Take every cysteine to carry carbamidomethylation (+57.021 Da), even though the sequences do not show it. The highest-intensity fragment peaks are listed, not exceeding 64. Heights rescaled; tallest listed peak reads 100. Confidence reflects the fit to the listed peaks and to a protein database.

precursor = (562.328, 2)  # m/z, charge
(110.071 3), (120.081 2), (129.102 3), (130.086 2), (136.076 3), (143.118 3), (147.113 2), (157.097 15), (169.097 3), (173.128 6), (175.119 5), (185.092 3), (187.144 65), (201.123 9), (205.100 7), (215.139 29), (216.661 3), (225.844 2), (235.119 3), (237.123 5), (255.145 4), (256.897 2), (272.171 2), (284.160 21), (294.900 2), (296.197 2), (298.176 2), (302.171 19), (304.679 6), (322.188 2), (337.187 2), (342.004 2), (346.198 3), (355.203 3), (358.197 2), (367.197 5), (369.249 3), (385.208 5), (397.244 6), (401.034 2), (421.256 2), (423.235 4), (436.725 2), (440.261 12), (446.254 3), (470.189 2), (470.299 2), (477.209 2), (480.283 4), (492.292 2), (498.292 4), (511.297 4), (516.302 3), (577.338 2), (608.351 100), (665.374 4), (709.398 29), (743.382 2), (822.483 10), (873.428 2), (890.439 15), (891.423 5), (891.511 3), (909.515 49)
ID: TLSLTPAPAPR
Certainty: 0.99
PTMs: none; Calculated mass: 1122.6397 Da; Bond coverage: 8 of 10; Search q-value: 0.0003; Protein: Uncharacterized protein (A0A0F7SWK6); Location: 199-209; Taxon: Phaffia rhodozyma
Explained peaks: 175.119 -> y1+ +R | 272.171 -> y2+ +P | 440.261 -> y4+ +PA | 511.297 -> y5+ +A | 608.351 -> y6+ +P | 304.679 -> y6++ | 709.398 -> y7+ +T | 355.203 -> y7++ | 822.483 -> y8+ +L | 909.515 -> y9+ +S | 215.139 -> b2+ +TL | 302.171 -> b3+ +S | 516.302 -> b5+ +LT | 255.145 -> y2-NH3+ | 423.235 -> y4-NH3+ | 346.198 -> y7-H2O++ | 891.511 -> y9-H2O+ | 446.254 -> y9-H2O++ | 284.160 -> b3-H2O+ | 397.244 -> b4-H2O+ | 498.292 -> b5-H2O+ | 187.144 -> a2+ | 169.097 -> internal PA | 173.128 -> internal LS-CO | 201.123 -> internal LS | 337.187 -> internal PAPA | 367.197 -> internal TPAP

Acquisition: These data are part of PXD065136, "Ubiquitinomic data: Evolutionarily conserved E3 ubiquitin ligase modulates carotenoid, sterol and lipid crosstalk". Sampled organism(s): Phaffia rhodozyma. The sample: strain: CBS 6938; material: cells; time: 12 h culture; extract: K-ε-GG ubiquitin remnant peptide enrichment. Protease used: trypsin. Instrument used: Q Exactive HF-X. Fragmentation used: HCD.